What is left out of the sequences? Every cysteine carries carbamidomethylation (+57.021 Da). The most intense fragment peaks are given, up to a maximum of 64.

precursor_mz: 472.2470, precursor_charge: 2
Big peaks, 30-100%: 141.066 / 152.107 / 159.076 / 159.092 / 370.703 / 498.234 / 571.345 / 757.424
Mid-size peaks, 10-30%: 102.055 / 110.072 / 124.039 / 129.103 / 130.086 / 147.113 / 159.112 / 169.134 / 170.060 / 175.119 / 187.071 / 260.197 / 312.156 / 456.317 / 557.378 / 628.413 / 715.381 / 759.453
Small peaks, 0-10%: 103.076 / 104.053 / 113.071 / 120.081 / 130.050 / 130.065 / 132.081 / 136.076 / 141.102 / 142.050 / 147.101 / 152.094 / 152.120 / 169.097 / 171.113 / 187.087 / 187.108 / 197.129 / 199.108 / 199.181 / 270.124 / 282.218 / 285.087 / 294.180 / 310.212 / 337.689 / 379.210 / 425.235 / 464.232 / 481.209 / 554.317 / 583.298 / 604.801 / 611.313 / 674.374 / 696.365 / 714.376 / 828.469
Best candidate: GEWDK(+68.03)IK - 0.99
Modified residues: crotonylation on K5
Monoisotopic mass: 942.4811 Da
Error: -1.7 ppm
Intensity explained: 47%
Cleavages seen: 5 of 6
From protein: Acid stress chaperone HdeA (hdeA, P0AET0)
Organism: Escherichia coli
Observed mass: 942.479 Da
Order not fixed by the main ion series: G1-E2
Peak annotations:
y1 147.113
y2 260.197
y3 456.317
y4 571.345
y5 757.424
b2 187.071
y1-H2O 129.103
y1-NH3 130.086
y4-NH3 554.317
y5-NH3(2+) 370.703
a2 159.076
internal WDK(+68.03) 498.234
imm E 102.055
imm W 159.092

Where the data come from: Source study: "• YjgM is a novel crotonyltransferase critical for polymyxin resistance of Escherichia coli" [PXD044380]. The sample under study is from Escherichia coli. Sample conditions: material: whole-cell protein; genotype: wild type; extract: crotonyl-lysine peptide enrichment. Digestion protease: trypsin. MS/MS on Q Exactive, fragmentation by HCD.